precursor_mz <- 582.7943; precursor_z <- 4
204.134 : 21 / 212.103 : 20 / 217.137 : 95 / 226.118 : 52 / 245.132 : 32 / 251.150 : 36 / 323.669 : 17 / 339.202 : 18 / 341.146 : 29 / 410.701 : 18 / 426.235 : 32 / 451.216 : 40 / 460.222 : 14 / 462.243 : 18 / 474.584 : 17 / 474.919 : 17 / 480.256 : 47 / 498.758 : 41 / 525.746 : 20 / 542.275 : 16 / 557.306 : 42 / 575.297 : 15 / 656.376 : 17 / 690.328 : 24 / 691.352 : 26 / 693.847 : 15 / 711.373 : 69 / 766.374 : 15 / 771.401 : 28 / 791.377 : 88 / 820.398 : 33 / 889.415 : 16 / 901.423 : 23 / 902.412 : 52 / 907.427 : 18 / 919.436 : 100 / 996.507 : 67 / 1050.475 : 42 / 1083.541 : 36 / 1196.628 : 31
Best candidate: IHTQPNESPQLSPQDVTTHAK
Confidence: confident, 99%
PTMs: none | Monoisotopic mass: 2327.1506 Da | Error: -1.1 ppm | Matched intensity: 55% | Bond coverage: 11 of 20 | From protein: Pre-mRNA-processing-splicing factor 8 (PRPF8, Q6P2Q9) | Organism: Homo sapiens | Observed mass: 2327.148 Da
Ions assigned: PN internal 212.103; QP internal 226.118; b2+ 251.150; PQL internal 339.202; PNE internal 341.146; b7++ 410.701; SPQL internal 426.235; b4-H2O+ 462.243; y13+++ 474.584; y13+++ iso1 474.919; b4+ 480.256; y9++ 498.758; y10++ 542.275; y5+ 557.306; y6+ 656.376; b6+ 691.352; y13++ 711.373; y7+ 771.401; b7+ 820.398; b8-H2O+ 889.415; b8+ 907.427; y9+ 996.507; y10+ 1083.541; y11+ 1196.628

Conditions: Species of origin: Homo sapiens. Experimental condition: material: cell lysate tryptic digest; method: 1D RP UHPLC-MS/MS, 90 min gradient. Spectra were acquired by HCD fragmentation.